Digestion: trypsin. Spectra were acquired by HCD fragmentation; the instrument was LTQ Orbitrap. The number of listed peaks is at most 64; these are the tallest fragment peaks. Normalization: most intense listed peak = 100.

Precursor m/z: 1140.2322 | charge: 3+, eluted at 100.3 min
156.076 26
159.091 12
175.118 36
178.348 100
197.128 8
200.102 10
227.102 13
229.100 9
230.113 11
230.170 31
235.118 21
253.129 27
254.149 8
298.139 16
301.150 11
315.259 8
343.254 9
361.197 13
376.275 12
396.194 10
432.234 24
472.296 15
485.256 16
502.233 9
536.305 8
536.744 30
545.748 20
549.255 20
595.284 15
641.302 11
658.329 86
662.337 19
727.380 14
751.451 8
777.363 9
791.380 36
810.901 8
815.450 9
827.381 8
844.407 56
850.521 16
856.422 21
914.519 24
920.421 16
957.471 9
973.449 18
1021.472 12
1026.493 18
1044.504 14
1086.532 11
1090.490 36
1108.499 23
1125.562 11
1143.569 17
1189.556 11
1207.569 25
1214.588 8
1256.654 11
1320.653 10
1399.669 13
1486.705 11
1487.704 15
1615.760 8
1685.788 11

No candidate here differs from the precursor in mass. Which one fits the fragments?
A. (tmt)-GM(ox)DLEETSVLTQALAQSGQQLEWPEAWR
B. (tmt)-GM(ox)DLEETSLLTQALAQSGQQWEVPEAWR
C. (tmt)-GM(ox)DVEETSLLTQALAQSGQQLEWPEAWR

A
b and y ions matched to peaks: 19 for A, 10 for B and 15 for C.

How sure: near certain
Assignments: W immonium (159.091); y1 (175.118); QA internal (200.102); PE internal (227.102); TQ internal (230.113); whole tag (230.170); PEA internal (298.139); TQA internal (301.150); y2 (361.197); y3 (432.234); b3-CH4SO (485.256); b3 (549.255); y5-NH3 (641.302); y5 (658.329); b4 (662.337); b5-CH4SO (727.380); b5 (791.380); y6-NH3 (827.381); y6 (844.407); b6-CH4SO (856.422); b6 (920.421); b7-CH4SO (957.471); y7 (973.449); b7 (1021.472); b8-CH4SO (1044.504); y8 (1086.532); b8-H2O (1090.490); b8 (1108.499); b9-CH4SO (1143.569); b9-H2O (1189.556); b9 (1207.569); y9 (1214.588); b10-CH4SO (1256.654); b10 (1320.653); y11 (1399.669); y12 (1486.705); y12 iso1 (1487.704); y14 (1685.788)